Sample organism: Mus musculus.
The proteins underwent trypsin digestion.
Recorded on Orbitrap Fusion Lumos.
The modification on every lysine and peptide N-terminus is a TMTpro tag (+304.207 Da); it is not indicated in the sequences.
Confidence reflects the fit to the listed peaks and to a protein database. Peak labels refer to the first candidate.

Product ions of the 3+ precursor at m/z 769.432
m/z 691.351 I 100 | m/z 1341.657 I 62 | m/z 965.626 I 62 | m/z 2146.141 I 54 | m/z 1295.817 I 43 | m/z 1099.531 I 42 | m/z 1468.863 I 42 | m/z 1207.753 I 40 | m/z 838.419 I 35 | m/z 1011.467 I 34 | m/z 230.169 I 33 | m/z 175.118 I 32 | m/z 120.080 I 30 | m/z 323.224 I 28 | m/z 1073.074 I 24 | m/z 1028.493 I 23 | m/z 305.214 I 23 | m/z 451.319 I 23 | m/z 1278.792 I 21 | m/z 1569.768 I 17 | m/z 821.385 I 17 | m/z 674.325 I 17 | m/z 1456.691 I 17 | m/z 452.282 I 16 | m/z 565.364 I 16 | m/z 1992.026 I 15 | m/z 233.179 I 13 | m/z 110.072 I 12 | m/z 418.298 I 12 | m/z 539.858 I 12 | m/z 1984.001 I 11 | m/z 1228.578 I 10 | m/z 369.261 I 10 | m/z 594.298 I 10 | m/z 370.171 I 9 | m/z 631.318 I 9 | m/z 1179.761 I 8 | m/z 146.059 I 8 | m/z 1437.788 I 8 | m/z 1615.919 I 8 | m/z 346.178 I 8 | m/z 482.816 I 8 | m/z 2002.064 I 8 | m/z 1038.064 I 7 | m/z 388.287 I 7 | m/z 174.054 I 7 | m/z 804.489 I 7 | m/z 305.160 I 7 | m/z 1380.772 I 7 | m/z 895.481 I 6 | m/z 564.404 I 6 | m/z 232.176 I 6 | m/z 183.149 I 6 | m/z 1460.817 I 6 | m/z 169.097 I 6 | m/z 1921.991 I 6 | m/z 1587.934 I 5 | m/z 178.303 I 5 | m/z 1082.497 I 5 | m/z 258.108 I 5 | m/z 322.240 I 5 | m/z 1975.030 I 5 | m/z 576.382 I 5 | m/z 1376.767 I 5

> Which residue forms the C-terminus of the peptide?
Residue: arginine (R).

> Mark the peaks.
ion	m/z
F immonium	120.080
y1	175.118
y2-NH3	305.160
cleaved tag	305.214
y7++	346.178
b1++	369.261
internal PGSGA	370.171
b4++	539.858
y6	594.298
y7-NH3	674.325
y7	691.351
y8-NH3	821.385
y8	838.419
b3	965.626
y9-NH3	1011.467
y9	1028.493
y10-NH3	1082.497
y10	1099.531
a5	1179.761
b5	1207.753
y11	1228.578
b6	1278.792
y12	1341.657
y13	1456.691
b7	1468.863
y14	1569.768
a8	1587.934
b8	1615.919

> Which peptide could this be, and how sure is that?
KLDLEAW[+3.9949]FPGSGAFR (fairly high)

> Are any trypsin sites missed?
1 missed: after K1.